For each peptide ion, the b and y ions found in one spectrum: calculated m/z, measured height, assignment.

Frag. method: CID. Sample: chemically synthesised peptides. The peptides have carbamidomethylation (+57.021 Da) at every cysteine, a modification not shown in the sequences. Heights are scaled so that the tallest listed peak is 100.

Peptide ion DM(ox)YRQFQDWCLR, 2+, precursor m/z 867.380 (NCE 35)
(634.313 100) (y4+);
(809.866 68) (y11++);
(985.420 5) (b7+);
(1100.447 45) (b8+)

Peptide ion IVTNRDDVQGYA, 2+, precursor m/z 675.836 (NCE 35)
(213.160 1) (b2+);
(253.118 4) (y2+);
(310.140 6) (y3+);
(314.207 1) (b3+);
(438.198 14) (y4+);
(457.241 4) (b8++);
(521.270 9) (b9++);
(537.267 3) (y5+);
(549.781 17) (b10++);
(569.760 12) (y10++);
(584.352 4) (b5+);
(619.294 5) (y11++);
(631.312 100) (b11++);
(652.294 3) (y6+);
(699.378 2) (b6+);
(767.321 1) (y7+);
(814.405 5) (b7+);
(913.474 30) (b8+);
(923.422 1) (y8+);
(1037.465 2) (y9+);
(1041.532 34) (b9+);
(1098.554 16) (b10+);
(1138.512 12) (y10+)

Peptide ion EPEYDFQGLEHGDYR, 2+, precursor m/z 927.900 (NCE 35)
(338.182 100) (y2+);
(453.209 3) (y3+);
(473.723 5) (y8++);
(510.231 17) (y4+);
(519.209 1) (b4+);
(611.286 22) (y10++);
(634.235 4) (b5+);
(647.290 44) (y5+);
(668.799 4) (y11++);
(750.331 25) (y12++);
(776.332 33) (y6+);
(781.304 4) (b6+);
(814.852 20) (y13++);
(863.379 59) (y14++);
(889.416 7) (y7+);
(909.362 43) (b7+);
(946.438 46) (y8+);
(1074.496 17) (y9+);
(1079.468 6) (b9+);
(1208.511 7) (b10+);
(1221.565 45) (y10+);
(1336.592 11) (y11+);
(1345.570 9) (b11+);
(1402.591 2) (b12+);
(1499.655 97) (y12+);
(1517.618 43) (b13+);
(1628.698 1) (y13+);
(1680.681 3) (b14+)

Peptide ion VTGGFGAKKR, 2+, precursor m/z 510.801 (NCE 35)
(175.119 18) (y1+);
(201.123 9) (b2+);
(258.145 1) (b3+);
(280.187 2) (y5++);
(303.214 11) (y2+);
(315.166 4) (b4+);
(353.722 5) (y6++);
(359.698 1) (b8++);
(382.232 15) (y7++);
(410.743 100) (y8++);
(423.745 2) (b9++);
(431.309 12) (y3+);
(461.267 86) (y9++);
(462.235 44) (b5+);
(502.346 56) (y4+);
(559.367 34) (y5+);
(590.293 4) (b7+);
(706.436 11) (y6+);
(718.388 2) (b8+);
(763.457 6) (y7+);
(820.479 49) (y8+);
(846.483 20) (b9+);
(921.526 4) (y9+)

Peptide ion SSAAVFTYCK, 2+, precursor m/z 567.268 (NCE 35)
(175.071 2) (b2+);
(246.108 6) (b3+);
(307.143 9) (y2+);
(317.146 17) (b4+);
(416.214 34) (b5+);
(470.207 17) (y3+);
(480.236 9) (y8++);
(664.330 7) (b7+);
(718.323 100) (y5+);
(817.391 36) (y6+);
(827.393 2) (b8+);
(888.428 15) (y7+);
(959.466 13) (y8+);
(987.424 8) (b9+)

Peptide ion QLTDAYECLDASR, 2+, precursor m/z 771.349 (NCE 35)
(242.150 3) (b2+);
(262.151 10) (y2+);
(333.188 20) (y3+);
(448.215 37) (y4+);
(458.225 3) (b4+);
(529.262 10) (b5+);
(561.299 17) (y5+);
(650.777 10) (y11++);
(692.325 10) (b6+);
(707.319 7) (y12++);
(721.330 73) (y6+);
(821.368 10) (b7+);
(850.372 100) (y7+);
(1013.436 97) (y8+);
(1084.473 30) (y9+);
(1094.482 7) (b9+);
(1199.500 20) (y10+);
(1209.509 10) (b10+);
(1300.547 40) (y11+)